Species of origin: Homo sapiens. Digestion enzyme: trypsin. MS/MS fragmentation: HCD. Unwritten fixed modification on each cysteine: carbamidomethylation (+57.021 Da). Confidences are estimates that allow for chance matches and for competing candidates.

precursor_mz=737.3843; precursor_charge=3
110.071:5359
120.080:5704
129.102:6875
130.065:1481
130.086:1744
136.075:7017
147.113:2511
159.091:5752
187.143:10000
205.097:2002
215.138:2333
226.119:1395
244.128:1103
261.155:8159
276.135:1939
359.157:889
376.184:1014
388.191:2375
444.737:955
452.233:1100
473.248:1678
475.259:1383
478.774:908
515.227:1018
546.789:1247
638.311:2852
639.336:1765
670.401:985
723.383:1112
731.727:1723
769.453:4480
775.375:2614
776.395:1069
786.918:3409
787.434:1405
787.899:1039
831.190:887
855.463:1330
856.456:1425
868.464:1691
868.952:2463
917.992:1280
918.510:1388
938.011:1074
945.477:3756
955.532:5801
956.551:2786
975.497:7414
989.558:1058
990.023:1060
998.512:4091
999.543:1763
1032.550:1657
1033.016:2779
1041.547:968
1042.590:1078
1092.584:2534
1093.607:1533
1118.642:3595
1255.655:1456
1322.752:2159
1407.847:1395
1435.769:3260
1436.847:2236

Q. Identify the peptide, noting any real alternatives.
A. TIGLREVWYFGLHYVDNK (almost certain, 99%)

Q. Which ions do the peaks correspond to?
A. {"147.113": "y1", "261.155": "y2", "376.184": "y3", "475.259": "y4", "638.311": "y5", "775.375": "y6", "388.191": "y6++", "444.737": "y7++", "945.477": "y8", "473.248": "y8++", "998.512": "y16++", "215.138": "b2", "670.401": "b6", "769.453": "b7", "955.532": "b8", "1435.769": "b12", "786.918": "b13++", "868.464": "b14++", "917.992": "b15++", "975.497": "b16++", "129.102": "y1-H2O", "130.086": "y1-NH3", "244.128": "y2-NH3", "359.157": "y3-NH3", "187.143": "a2", "205.097": "internal-FG", "515.227": "internal-HYVD", "110.071": "H immonium", "120.080": "F immonium", "136.075": "Y immonium", "159.091": "W immonium"}

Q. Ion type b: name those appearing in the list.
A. b2, b6, b7, b8, b12, b13, b14, b15 and b16.

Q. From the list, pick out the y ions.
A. y1, y2, y3, y4, y5, y6, y7, y8 and y16.

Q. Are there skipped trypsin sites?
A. Missed cleavages: 1; C-terminal to R5.